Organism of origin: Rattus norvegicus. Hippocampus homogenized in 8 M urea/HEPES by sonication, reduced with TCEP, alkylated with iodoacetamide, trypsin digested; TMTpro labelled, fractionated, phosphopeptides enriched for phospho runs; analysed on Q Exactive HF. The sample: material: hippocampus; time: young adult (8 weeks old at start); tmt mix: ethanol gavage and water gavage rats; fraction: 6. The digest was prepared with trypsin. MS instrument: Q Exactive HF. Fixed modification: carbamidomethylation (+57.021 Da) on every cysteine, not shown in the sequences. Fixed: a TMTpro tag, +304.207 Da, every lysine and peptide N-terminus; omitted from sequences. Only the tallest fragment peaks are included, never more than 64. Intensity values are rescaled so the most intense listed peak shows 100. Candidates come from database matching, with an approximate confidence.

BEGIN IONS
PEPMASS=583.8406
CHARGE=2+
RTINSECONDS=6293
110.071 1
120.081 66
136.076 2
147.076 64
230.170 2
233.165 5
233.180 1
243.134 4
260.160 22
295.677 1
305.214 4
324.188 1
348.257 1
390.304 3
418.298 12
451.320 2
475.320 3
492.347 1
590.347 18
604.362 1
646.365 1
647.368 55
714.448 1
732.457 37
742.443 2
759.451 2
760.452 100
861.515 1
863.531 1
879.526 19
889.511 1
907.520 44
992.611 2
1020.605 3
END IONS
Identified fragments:
147.076 → y1
260.160 → y2
418.298 → b1
475.320 → b2
590.347 → b3
647.368 → b4
760.452 → b5
907.520 → b6
1020.605 → b7
243.134 → y2-NH3
742.443 → b5-H2O
889.511 → b6-H2O
390.304 → a1
732.457 → a5
879.526 → a6
992.611 → a7
120.081 → imm F
305.214 → tag ion
Proposed peptide: LGDGLFLQ - 0.99
PTMs: only the fixed ones
Molecular formula: C48[13C]7H88N10[15N]2O15
Intensity explained: 95%
Backbone bonds with an ion: 7 of 7
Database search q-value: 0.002
Order taken from the database: none